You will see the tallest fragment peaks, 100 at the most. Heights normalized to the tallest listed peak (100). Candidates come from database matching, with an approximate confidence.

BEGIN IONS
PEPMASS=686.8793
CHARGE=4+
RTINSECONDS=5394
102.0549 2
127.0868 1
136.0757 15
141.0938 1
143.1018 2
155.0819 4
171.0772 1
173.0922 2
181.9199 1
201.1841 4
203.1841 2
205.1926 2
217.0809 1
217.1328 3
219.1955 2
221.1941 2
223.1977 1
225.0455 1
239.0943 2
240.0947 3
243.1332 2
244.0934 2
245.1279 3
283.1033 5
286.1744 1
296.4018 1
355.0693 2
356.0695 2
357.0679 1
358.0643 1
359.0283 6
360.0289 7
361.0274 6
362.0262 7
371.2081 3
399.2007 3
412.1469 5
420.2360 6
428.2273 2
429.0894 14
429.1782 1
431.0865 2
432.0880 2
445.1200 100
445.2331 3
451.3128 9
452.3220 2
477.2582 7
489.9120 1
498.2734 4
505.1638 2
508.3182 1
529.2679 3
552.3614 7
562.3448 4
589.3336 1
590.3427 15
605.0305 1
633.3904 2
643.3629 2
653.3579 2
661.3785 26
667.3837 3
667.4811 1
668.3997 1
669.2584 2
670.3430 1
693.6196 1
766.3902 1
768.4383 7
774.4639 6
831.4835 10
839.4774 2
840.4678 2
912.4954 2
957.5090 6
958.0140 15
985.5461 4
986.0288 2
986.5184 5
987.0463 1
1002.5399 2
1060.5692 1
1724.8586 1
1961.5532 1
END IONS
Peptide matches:
#1 [iTRAQ8plex]-DGLALGPGPFVTALEYATDTK[iTRAQ8plex] (prob. 99%)
Formula: C111[13C]14H198N28[15N]2O38
Calculated monoisotopic mass: 2743.4894 Da
Error: -0.5 ppm
Share of listed intensity explained: 37%
Source protein: Haloacid dehalogenase-like hydrolase domain-containing protein 2 (Hdhd2, Q6AYR6)
Precursor neutral mass: 2743.488 Da
Residues whose order the peaks leave open: P7-G8, P9-E15
Labelled peaks: 451.3128 (y1); 552.3614 (y2); 667.3837 (y3); 768.4383 (y4); 839.4774 (y5); 1002.5399 (y6); 957.5090 (y15 2+); 986.0288 (y16 2+); 420.2360 (b1); 477.2582 (b2); 590.3427 (b3); 661.3785 (b4); 774.4639 (b5); 831.4835 (b6); 985.5461 (b8); 643.3629 (b4-H2O); 562.3448 (a3); 633.3904 (a4); 286.1744 (internal TAL); 399.2007 (internal PGPF); 498.2734 (internal PGPFV); 102.0549 (E immonium); 136.0757 (Y immonium); 452.3220 (y1 iso1); 840.4678 (y5 iso1); 986.5184 (y16 2+ iso1)

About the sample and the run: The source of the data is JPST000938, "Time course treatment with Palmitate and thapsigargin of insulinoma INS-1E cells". Material from Rattus rattus was analysed. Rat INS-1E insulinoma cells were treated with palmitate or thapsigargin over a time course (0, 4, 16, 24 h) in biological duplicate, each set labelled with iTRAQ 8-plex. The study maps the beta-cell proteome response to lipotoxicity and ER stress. Experimental condition: material: INS-1E insulinoma cells; strain: INS-1E. Proteolytic enzyme: trypsin. MS/MS on LTQ Orbitrap Velos, fragmentation by HCD.